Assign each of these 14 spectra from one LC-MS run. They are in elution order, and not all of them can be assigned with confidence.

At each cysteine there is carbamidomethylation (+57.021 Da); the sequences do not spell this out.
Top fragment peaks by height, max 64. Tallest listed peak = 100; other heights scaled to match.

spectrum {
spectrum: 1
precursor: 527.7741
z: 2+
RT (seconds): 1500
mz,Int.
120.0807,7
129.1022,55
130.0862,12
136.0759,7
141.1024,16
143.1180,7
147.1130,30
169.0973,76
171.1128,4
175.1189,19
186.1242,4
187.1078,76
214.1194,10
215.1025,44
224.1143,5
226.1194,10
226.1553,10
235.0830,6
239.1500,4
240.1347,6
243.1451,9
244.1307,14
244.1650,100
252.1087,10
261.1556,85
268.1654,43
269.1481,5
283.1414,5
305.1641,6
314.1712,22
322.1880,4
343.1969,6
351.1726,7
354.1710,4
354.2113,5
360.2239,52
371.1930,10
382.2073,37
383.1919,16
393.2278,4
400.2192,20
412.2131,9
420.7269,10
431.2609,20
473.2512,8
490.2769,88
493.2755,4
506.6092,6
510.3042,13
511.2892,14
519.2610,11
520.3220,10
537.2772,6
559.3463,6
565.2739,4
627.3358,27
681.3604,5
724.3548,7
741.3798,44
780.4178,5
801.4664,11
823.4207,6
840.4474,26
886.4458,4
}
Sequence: DVVNHPAFR (confidence 99%)
Calculated monoisotopic mass: 1053.5356 Da | Backbone bonds with an ion: 7 of 8 | Observed mass: 1053.534 Da | Cleavage: one end was not made by the enzyme
Fragment assignments: 490.2769: y4, 187.1078: a2, 741.3798: y6, 215.1025: b2, 627.3358: y5, 840.4474: y7, 314.1712: b3, 175.1189: y1, 519.2610: prec-17(2+), 420.7269: y7(2+), 371.1930: y6(2+), 412.2131: y7-17(2+), 473.2512: y4-17, 724.3548: y6-17, 120.0807: imm F, 537.2772: a5, 823.4207: y7-17, 305.1641: y2-17, 283.1414: b5(2+), 393.2278: y3, 565.2739: b5, 322.1880: y2

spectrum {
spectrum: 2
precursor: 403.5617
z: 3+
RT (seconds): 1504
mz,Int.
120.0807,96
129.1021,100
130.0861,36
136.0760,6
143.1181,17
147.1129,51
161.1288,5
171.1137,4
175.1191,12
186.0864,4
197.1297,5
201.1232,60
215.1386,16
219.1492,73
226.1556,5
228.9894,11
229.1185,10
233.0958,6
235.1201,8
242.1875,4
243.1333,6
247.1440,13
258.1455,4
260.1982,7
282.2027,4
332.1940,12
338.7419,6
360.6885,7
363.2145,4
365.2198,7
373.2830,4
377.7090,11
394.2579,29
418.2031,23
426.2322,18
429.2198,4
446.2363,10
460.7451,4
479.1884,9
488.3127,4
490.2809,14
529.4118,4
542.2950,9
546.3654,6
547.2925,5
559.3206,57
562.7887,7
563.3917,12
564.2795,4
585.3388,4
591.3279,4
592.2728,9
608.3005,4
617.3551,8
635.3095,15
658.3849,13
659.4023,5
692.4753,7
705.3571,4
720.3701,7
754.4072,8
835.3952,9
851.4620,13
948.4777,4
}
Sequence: DLKPHEDILK selected as M+1 (confidence 99%)
Calculated monoisotopic mass: 1206.6608 Da | Backbone bonds with an ion: 8 of 9 | Observed mass: 1207.663 Da (M+1 peak)
Fragment assignments: 129.1021: y1-18, 201.1232: a2, 147.1129: y1, 130.0861: y1-17, 418.2031: b7(2+), 426.2322: y7(2+), 490.2809: y8(2+), 851.4620: y7, 377.7090: y6(2+), 229.1185: b2, 835.3952: b7, 479.1884: int. PHED, 592.2728: int. PHEDI, 754.4072: y6, 617.3551: y5, 720.3701: b6, 360.6885: b6(2+), 260.1982: y2, 363.2145: int. KPH, 591.3279: b5, 705.3571: int. PHEDIL, 488.3127: y4, 242.1875: y2-18, 948.4777: b8, 373.2830: y3

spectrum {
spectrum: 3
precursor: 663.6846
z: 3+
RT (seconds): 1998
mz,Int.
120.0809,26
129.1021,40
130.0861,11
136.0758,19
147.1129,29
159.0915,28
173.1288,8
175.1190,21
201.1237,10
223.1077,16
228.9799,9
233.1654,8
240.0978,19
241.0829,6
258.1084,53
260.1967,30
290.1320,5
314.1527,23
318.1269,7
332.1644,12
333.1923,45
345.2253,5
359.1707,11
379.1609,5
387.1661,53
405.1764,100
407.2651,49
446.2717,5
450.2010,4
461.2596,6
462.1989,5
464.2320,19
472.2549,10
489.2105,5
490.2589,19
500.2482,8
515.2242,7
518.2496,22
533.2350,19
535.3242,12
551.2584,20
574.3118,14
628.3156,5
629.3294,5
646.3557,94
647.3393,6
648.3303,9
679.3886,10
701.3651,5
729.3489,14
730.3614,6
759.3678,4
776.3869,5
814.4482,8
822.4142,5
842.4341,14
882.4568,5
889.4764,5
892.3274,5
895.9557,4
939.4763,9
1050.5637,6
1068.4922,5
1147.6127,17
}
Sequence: unknown
Observed mass: 1988.032 Da

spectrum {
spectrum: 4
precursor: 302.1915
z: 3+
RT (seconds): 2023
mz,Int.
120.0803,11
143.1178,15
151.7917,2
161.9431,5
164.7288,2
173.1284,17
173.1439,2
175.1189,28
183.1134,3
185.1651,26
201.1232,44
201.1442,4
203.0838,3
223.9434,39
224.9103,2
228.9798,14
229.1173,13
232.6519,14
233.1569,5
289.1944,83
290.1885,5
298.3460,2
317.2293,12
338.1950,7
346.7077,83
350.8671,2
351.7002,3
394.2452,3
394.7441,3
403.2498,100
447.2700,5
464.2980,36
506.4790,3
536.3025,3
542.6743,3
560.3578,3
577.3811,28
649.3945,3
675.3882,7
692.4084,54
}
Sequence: VIDLFK(me)R (confidence 90%)
Calculated monoisotopic mass: 903.5542 Da | Backbone bonds with an ion: 6 of 6 | Observed mass: 903.553 Da
Fragment assignments: 403.2498: y6(2+), 289.1944: y4(2+), 346.7077: y5(2+), 692.4084: y5, 201.1232: int. ID-28, 464.2980: y3, 577.3811: y4, 175.1189: y1, 185.1651: a2, 232.6519: y3(2+), 229.1173: int. ID, 317.2293: y2, 120.0803: imm F, 675.3882: y5-17, 338.1950: y5-17(2+), 447.2700: y3-17, 290.1885: int. FK(me), 560.3578: y4-17, 394.2452: y6-18(2+)

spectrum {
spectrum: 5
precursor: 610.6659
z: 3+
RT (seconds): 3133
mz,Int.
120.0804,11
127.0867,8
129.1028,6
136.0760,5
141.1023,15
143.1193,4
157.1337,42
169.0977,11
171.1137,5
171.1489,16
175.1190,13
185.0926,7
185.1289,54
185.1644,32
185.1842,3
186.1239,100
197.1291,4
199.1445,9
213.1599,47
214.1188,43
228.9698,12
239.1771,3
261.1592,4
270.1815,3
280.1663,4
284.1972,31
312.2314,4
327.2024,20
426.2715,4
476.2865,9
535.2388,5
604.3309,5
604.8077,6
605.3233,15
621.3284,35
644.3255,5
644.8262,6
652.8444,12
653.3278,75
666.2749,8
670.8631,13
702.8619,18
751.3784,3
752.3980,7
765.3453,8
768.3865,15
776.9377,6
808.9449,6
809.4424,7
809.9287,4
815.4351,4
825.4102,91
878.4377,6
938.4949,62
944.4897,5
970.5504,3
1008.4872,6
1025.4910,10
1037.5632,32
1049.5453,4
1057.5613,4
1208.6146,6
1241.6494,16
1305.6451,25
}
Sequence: NVLVVPSLEQM(ox)ESAK(me)R (confidence 65%); or NVLVVPSLEQM(ox)E(me)SAKR (confidence 20%); or none of these (confidence 15%)
Observed mass: 1828.976 Da
Fragment assignments for the leading candidate: 186.1239: a2, 653.3278: y11(2+), 214.1188: b2, 621.3284: y11-64(2+), 1305.6451: y11, 327.2024: b3, 702.8619: y12(2+), 1241.6494: y11-64, 175.1190: y1, 670.8631: y12-64(2+), 809.4424: y14(2+)+i, 752.3980: y13(2+), 808.9449: y14(2+), 776.9377: y14-64(2+), 644.8262: y11-18(2+)+i, 1008.4872: y8, 604.8077: y10(2+), 644.3255: y11-18(2+), 312.2314: int. VLV, 426.2715: b4, 1057.5613: y9-64, 815.4351: y7-64, 751.3784: y6

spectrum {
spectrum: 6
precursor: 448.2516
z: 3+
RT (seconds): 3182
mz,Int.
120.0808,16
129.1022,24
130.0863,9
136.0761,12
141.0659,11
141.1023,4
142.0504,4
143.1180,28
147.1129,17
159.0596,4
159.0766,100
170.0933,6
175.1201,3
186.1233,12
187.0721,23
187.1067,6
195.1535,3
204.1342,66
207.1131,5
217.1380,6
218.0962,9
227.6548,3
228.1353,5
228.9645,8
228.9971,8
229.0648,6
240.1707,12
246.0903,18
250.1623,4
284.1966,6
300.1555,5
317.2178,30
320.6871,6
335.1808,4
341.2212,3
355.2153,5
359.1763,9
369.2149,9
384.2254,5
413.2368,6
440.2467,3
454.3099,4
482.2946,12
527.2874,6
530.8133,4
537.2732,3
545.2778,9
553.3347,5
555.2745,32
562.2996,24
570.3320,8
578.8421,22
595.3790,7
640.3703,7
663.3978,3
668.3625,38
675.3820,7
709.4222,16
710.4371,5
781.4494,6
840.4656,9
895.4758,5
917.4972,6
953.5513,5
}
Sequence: DAPK(me)ELLNMIGK (confidence 80%); or DAPKE(me)LLNMIGK (confidence 10%)
Observed mass: 1341.733 Da
Fragment assignments for the leading candidate: 159.0766: a2, 204.1342: y2, 668.3625: b6, 555.2745: b5, 317.2178: y3, 129.1022: y1-18, 562.2996: y5, 187.0721: b2, 578.8421: y10(2+), 246.0903: int. NM, 147.1129: y1, 709.4222: int. PK(me)ELLN, 482.2946: int. PK(me)EL, 240.1707: int. PK(me), 186.1233: y2-18, 218.0962: int. NM-28, 369.2149: int. PK(me)E, 130.0863: y1-17, 359.1763: int. LNM, 545.2778: y5-17, 570.3320: y10-17(2+), 640.3703: a6, 595.3790: int. PK(me)ELL, 675.3820: y6, 781.4494: b7, 917.4972: y8, 187.1067: y2-17, 895.4758: b8, 228.1353: int. LN, 440.2467: int. APK(me)E, 537.2732: b5-18

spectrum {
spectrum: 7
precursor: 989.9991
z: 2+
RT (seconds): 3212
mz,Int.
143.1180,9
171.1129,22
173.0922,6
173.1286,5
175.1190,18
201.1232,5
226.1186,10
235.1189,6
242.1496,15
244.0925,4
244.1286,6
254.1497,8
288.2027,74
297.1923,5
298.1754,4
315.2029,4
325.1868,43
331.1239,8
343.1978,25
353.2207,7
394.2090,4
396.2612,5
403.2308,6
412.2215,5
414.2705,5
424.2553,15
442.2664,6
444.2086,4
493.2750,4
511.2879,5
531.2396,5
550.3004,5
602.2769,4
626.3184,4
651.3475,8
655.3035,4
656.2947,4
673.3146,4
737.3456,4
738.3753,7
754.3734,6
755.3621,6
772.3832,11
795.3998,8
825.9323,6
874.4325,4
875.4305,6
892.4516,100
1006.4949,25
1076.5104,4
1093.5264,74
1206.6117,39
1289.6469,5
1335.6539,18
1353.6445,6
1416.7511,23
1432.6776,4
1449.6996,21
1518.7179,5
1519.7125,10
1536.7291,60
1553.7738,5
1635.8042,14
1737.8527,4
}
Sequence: VAATVSNEISNPGSTFDIR selected as M+1 (confidence 99%)
Calculated monoisotopic mass: 1976.9803 Da | Backbone bonds with an ion: 17 of 18 | Observed mass: 1977.984 Da (M+1 peak)
Fragment assignments: 892.4516: y8, 1093.5264: y10, 288.2027: y2, 1536.7291: y14, 325.1868: b4-18, 1206.6117: y11, 343.1978: b4, 1006.4949: y9, 171.1129: b2, 1449.6996: y13, 1335.6539: y12, 175.1190: y1, 242.1496: b3, 424.2553: b5-18, 1635.8042: y15, 772.3832: b8, 226.1186: int. AAT-18, 1519.7125: y14-17, 143.1180: a2, 331.1239: int. SNE, 795.3998: y7, 651.3475: y5, 738.3753: y6, 244.1286: int. AAT, 442.2664: b5, 754.3734: b8-18, 173.0922: int. AT, 755.3621: b8-17, 875.4305: y8-17, 403.2308: y3, 412.2215: int. ISNP, 511.2879: b6-18, 550.3004: y4, 173.1286: int. TV-28, 414.2705: a5, 201.1232: int. TV, 1518.7179: y14-18, 444.2086: int. SNEI, 315.2029: a4, 1076.5104: y10-17, 626.3184: b7-17, 1432.6776: y13-17, 244.0925: int. NE

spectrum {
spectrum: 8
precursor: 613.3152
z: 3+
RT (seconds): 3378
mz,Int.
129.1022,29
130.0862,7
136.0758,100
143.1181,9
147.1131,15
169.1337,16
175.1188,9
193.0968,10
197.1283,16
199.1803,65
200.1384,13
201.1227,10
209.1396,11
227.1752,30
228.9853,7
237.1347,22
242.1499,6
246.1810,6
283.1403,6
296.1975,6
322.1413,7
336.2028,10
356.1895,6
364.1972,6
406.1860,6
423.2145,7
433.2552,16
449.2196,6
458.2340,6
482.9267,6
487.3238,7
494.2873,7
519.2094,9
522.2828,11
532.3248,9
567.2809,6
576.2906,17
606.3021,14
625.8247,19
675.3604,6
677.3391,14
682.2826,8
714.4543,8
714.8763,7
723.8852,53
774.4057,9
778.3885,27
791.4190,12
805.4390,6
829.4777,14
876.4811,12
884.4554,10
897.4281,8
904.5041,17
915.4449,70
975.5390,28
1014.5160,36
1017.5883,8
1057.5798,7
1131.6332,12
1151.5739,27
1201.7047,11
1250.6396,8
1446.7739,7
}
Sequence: GDKW(diox)YVDLDNIQIVK (confidence 70%); or none of these (confidence 30%)
Observed mass: 1836.924 Da
Fragment assignments: 136.0758: imm Y, 129.1022: y1-18, 147.1131: y1, 829.4777: y7, 682.2826: b5, 714.4543: y6, 1057.5798: y9, 487.3238: y4, 130.0862: y1-17, 246.1810: y2, 283.1403: b3-18

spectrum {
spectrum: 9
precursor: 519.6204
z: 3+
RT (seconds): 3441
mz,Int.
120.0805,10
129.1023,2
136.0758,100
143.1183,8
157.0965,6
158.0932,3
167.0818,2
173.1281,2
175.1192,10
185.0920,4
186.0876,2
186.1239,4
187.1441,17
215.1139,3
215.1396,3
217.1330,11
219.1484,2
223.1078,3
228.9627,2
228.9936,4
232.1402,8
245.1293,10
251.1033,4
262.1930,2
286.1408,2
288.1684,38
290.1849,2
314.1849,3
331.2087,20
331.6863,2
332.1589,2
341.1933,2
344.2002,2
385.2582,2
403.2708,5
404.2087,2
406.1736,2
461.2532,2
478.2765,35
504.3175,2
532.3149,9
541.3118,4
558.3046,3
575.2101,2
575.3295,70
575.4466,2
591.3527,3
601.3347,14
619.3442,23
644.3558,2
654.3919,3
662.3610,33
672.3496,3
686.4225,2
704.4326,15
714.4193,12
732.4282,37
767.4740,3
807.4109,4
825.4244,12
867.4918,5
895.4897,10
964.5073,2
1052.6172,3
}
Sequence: K(me)FLESLYSPFVGR (confidence 90%)
Calculated monoisotopic mass: 1555.8399 Da | Backbone bonds with an ion: 11 of 12 | Observed mass: 1555.839 Da
Fragment assignments: 136.0758: imm Y, 575.3295: y5, 288.1684: y5(2+), 732.4282: b6, 478.2765: y4, 662.3610: y6, 619.3442: b5, 331.2087: y3, 704.4326: a6, 601.3347: b5-18, 825.4244: y7, 714.4193: b6-18, 217.1330: int. PF-28, 245.1293: int. PF, 120.0805: imm F, 175.1192: y1, 895.4897: b7, 532.3149: b4, 232.1402: y2, 157.0965: int. VG, 867.4918: a7, 403.2708: b3, 807.4109: y7-18, 185.0920: int. SP, 251.1033: int. YS, 558.3046: y5-17, 223.1078: int. YS-28, 314.1849: y3-17, 158.0932: y1-17, 591.3527: a5, 215.1139: y2-17, 331.6863: y6(2+), 964.5073: b8-18, 262.1930: a2, 461.2532: y4-17, 504.3175: a4, 129.1023: int. VG-28, 644.3558: y6-18, 385.2582: b3-18, 290.1849: b2, 332.1589: int. SPF, 404.2087: y7-18(2+), 167.0818: int. SP-18

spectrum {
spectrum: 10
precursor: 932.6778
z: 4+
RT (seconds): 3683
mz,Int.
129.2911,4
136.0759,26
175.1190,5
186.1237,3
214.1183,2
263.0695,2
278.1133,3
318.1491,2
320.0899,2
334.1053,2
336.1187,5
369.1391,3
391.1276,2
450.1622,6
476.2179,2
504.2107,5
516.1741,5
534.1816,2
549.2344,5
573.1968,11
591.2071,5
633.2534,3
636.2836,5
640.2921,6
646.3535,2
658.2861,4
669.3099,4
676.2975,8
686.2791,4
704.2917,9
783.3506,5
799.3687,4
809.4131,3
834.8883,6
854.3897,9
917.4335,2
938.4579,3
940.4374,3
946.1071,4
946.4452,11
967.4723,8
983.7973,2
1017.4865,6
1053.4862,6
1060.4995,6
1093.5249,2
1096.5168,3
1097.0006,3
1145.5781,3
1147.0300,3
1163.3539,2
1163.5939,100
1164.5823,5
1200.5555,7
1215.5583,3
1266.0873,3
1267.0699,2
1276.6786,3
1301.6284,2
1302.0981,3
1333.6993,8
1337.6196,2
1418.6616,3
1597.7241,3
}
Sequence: DGYNVETISFATHTGTHIDAPYHFDEYGVT(fo)VDK (confidence 80%); or none of these (confidence 20%)
Observed mass: 3726.682 Da
Fragment assignments: 136.0759: imm Y, 946.4452: y25(3+)+i, 1200.5555: y10, 1017.4865: y27(3+), 450.1622: b4, 1060.4995: y28(3+), 1053.4862: y9, 834.8883: y14(2+), 336.1187: b3, 549.2344: b5, 946.1071: y25(3+), 799.3687: y13(2+), 669.3099: y11(2+), 1147.0300: y20(2+), 1597.7241: y13, 938.4579: y8, 940.4374: y16-17(2+), 1418.6616: y25(2+), 1215.5583: y21(2+), 1096.5168: y19(2+), 809.4131: y7, 1266.0873: y22(2+), 983.7973: y26(3+), 646.3535: y6, 1301.6284: y23(2+), 1337.6196: y11, 1093.5249: y29(3+)

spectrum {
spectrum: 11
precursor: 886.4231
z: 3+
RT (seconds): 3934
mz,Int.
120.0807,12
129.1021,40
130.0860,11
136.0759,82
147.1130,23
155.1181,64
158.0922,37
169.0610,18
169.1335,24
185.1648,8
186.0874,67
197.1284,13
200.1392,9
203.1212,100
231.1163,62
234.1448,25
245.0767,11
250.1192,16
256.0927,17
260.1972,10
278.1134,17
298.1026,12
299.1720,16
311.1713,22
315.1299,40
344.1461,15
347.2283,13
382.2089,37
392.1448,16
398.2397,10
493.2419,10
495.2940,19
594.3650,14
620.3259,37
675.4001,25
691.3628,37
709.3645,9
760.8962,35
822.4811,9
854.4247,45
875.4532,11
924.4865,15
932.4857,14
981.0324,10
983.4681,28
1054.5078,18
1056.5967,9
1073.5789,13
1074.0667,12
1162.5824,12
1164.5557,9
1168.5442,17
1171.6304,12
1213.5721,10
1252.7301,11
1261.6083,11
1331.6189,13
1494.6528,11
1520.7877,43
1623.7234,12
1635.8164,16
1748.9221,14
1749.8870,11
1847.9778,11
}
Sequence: VMVDEFLAKEYYNAEYAGSEISK selected as M+1 (confidence 99%)
Calculated monoisotopic mass: 2655.2414 Da | Backbone bonds with an ion: 13 of 22 | Observed mass: 2656.247 Da (M+1 peak)
Fragment assignments: 203.1212: a2, 136.0759: imm Y, 231.1163: b2, 854.4247: y8, 315.1299: int. NAE, 129.1021: y1-18, 691.3628: y7, 620.3259: y6, 983.4681: y9, 234.1448: y2, 147.1130: y1, 1054.5078: y10, 1168.5442: y11, 392.1448: int. DEF, 344.1461: int. VDE, 347.2283: y3, 1331.6189: y12, 120.0807: imm F, 1162.5824: b10, 1623.7234: y14, 130.0860: y1-17, 1213.5721: y21(2+)

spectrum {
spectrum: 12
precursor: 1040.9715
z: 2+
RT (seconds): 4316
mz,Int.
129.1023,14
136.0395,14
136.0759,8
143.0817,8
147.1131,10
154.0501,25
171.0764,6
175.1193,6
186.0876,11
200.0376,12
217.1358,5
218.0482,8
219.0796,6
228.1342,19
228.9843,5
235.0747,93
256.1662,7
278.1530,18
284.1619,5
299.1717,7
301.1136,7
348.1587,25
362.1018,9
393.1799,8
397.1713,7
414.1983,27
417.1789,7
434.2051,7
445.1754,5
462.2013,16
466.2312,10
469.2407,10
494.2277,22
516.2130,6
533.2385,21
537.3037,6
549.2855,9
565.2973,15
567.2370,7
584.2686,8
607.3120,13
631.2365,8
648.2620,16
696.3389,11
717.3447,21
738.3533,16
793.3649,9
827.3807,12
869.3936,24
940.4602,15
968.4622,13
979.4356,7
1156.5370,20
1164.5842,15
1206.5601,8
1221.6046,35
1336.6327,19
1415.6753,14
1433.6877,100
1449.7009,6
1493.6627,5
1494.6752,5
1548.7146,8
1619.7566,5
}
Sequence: SM(ox)LNADPN(deam)GPVVMMITDMK (confidence 99%)
Calculated monoisotopic mass: 2079.9349 Da | Backbone bonds with an ion: 16 of 18 | Observed mass: 2079.928 Da
Fragment assignments: 1433.6877: y13, 235.0747: b2, 1221.6046: y11, 414.1983: int. LNAD, 348.1587: b3, 869.3936: y7, 494.2277: y4, 533.2385: b5, 717.3447: y13(2+), 1336.6327: y12, 228.1342: int. LN, 278.1530: y2, 738.3533: y6, 648.2620: b6, 462.2013: b4, 1164.5842: y10, 565.2973: int. PN(deam)GPVV, 1415.6753: y13-18, 129.1023: y1-18, 968.4622: y8, 607.3120: y5, 186.0876: int. NA, 466.2312: int. PN(deam)GPV, 469.2407: b5-64, 147.1131: y1, 584.2686: b6-64, 1548.7146: y14, 631.2365: b6-17, 393.1799: y3, 301.1136: int. NAD, 434.2051: a4, 299.1717: int. LNA, 171.0764: b2-64, 516.2130: b5-17, 445.1754: b4-17, 1619.7566: y15, 284.1619: b3-64

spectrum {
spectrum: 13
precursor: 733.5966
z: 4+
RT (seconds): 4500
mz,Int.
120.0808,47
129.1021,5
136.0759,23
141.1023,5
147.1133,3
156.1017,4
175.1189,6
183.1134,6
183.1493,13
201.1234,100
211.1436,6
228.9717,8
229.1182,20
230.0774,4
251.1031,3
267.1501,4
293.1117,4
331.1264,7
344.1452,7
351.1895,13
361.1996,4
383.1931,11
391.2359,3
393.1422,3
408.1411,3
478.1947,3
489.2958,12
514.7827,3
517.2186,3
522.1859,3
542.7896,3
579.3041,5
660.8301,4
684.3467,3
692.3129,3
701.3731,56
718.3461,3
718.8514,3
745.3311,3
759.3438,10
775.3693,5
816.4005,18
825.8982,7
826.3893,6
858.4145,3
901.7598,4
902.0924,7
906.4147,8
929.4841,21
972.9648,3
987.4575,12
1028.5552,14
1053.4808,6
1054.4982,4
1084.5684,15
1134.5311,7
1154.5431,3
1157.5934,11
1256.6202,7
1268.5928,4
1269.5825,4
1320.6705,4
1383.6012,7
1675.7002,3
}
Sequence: none found
Observed mass: 2930.357 Da

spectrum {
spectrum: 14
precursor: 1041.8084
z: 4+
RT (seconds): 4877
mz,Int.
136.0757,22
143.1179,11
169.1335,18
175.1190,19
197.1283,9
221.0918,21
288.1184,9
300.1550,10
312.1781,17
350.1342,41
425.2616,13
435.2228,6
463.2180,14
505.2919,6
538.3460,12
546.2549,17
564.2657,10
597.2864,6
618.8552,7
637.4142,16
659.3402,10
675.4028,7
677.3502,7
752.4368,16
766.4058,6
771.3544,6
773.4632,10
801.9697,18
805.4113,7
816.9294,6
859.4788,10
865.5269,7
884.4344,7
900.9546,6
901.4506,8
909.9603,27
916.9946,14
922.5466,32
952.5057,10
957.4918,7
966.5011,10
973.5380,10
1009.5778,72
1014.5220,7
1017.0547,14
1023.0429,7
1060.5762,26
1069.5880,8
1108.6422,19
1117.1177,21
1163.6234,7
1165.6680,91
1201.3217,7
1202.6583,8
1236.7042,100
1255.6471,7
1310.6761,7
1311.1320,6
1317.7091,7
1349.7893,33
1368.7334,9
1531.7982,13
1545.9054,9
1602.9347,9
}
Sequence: YGELSLQEEINKVTEGILNSLDDGPVIAGVSGLDVLLHR selected as M+1 (confidence 80%); or none of these (confidence 20%)
Observed mass: 4163.204 Da (M+1 peak)
Fragment assignments: 1236.7042: y12, 1165.6680: y11, 1009.5778: y9, 350.1342: b3, 1349.7893: y13, 922.5466: y8, 136.0757: imm Y, 221.0918: b2, 175.1190: y1, 1108.6422: y10, 801.9697: y16(2+), 169.1335: int. PV-28, 312.1781: y2, 637.4142: y5, 752.4368: y6, 463.2180: b4, 916.9946: y18(2+), 1017.0547: y20(2+), 425.2616: y3, 538.3460: y4, 773.4632: y15(2+), 300.1550: int. GEL, 973.5380: y19(2+), 859.4788: y17(2+), 197.1283: int. PV, 288.1184: int. TEG, 1602.9347: y16, 1545.9054: y15, 618.8552: y12(2+), 675.4028: y13(2+), 865.5269: y7, 435.2228: a4, 505.2919: y9(2+)

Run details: Conditions of this sample: organism: Metallosphaera javensis; material: whole cells; treatment: none (host monoculture). Digestion was done with trypsin. Fragmentation by HCD; spectra measured on Orbitrap Exploris 480.